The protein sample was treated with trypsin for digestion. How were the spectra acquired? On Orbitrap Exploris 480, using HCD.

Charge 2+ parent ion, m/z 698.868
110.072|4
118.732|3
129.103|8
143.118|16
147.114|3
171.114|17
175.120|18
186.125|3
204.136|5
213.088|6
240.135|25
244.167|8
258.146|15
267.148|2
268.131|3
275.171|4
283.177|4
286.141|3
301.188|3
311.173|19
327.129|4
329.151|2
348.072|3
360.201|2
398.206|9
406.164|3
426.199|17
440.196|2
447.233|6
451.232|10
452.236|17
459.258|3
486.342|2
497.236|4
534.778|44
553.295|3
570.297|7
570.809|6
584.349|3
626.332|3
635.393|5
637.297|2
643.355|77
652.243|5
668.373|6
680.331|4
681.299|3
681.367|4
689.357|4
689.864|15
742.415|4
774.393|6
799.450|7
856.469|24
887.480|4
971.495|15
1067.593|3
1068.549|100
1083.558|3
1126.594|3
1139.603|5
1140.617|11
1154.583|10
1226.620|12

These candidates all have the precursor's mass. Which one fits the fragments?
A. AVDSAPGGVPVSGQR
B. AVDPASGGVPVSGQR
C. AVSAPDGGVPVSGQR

Candidate C: AVSAPDGGVPVSGQR. b and y ions matched in the spectrum: 10 for A, 10 for B and 13 for C.

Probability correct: 0.99
Assignments:
- 175.120: y1
- 360.201: y3
- 447.233: y4
- 643.355: y6
- 799.450: y8
- 856.469: y9
- 971.495: y10
- 1068.549: y11
- 534.778: y11++
- 570.297: y12++
- 1226.620: y13
- 171.114: b2
- 258.146: b3
- 626.332: y6-NH3
- 240.135: b3-H2O
- 311.173: b4-H2O
- 637.297: b8-H2O
- 143.118: a2
- 689.864: precursor-H2O++
- 213.088: int PD
- 327.129: int PDGG
- 426.199: int PDGGV